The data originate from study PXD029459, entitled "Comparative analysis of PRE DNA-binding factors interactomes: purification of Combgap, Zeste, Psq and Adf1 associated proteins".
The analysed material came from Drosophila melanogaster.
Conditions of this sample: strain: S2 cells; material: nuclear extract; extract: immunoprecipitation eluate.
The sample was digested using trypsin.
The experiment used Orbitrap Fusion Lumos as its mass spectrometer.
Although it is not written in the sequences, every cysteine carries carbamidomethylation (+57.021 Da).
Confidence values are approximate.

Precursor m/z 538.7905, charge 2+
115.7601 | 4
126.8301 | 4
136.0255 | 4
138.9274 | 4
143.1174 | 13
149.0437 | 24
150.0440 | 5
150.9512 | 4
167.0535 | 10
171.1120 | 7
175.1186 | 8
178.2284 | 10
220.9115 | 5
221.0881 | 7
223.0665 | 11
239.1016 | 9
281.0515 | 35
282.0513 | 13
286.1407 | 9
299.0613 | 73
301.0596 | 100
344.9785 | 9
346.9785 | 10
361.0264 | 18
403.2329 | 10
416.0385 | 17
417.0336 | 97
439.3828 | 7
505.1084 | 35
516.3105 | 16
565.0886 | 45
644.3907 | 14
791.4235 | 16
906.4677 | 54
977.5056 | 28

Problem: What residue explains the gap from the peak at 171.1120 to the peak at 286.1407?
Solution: That is a gap of 115.0287, so it matches aspartate (D) (residue mass 115.0269).

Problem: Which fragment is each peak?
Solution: 175.1186 y(1) | 403.2329 y(3) | 516.3105 y(4) | 906.4677 y(7) | 977.5056 y(8) | 171.1120 b(2) | 286.1407 b(3) | 143.1174 a(2)

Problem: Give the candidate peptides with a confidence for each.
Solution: VADFQIIDR
Probability: 99%

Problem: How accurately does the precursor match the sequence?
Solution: Theoretical m/z = 538.7904, thus error = +0.2 ppm.